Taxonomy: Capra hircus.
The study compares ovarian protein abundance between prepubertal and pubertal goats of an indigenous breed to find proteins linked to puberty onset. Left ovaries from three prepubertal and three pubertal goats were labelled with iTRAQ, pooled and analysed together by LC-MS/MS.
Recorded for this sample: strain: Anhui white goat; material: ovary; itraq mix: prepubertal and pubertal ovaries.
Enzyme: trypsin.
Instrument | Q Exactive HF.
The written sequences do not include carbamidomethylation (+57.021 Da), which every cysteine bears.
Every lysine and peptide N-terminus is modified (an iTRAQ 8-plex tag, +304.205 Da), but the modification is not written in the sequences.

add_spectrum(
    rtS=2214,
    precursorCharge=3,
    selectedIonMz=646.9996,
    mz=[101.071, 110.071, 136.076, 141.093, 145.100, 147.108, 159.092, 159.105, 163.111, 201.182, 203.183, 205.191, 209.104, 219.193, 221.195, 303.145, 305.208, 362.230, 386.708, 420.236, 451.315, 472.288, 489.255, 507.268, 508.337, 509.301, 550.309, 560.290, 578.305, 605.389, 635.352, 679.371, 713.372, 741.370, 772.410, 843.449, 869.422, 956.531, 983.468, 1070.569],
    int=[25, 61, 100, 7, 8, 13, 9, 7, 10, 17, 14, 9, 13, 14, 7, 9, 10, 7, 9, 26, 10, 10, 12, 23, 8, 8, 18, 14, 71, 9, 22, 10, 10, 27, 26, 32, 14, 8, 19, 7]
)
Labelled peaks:
136.08 immonium Y
578.31 b3
110.07 immonium H
843.45 y7
741.37 b4
420.24 b1
772.41 y6
101.07 immonium Q
507.27 b2
635.35 y5
983.47 b6
550.31 a3
560.29 b3-H2O
869.42 b5
209.10 internal AH
489.26 b2-H2O
713.37 a4
472.29 y4
386.71 y6^2+
956.53 y8
1070.57 y9
Rank 1: DSAYQNIAHYRPIS
P(correct): 99%
Precursor error: -6.8 ppm
Bonds covered: 10 of 13
Termini: one end was not made by the enzyme
Residues whose order the peaks leave open: R11-S14